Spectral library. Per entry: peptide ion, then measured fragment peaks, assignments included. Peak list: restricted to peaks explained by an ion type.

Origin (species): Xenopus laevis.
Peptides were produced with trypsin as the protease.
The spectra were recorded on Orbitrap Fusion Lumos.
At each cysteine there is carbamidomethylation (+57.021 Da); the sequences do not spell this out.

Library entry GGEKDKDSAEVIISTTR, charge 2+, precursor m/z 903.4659
<peaks>
1434.756, 680 y13
1319.723, 729 y12
1229.606, 270 b12
1191.626, 999 y11
1116.507, 227 b11
1076.600, 935 y10
989.573, 375 y9
918.517, 267 y8
894.460, 537 p-18(2+)
817.364, 250 b8
789.480, 330 y7
781.927, 227 y14(2+)
730.342, 529 b7
712.333, 310 b7-18
690.419, 376 y6
615.307, 329 b6
577.336, 400 y5
487.219, 777 b5
464.247, 546 y4
175.119, 369 y1
</peaks>
Confidence: firm, 99%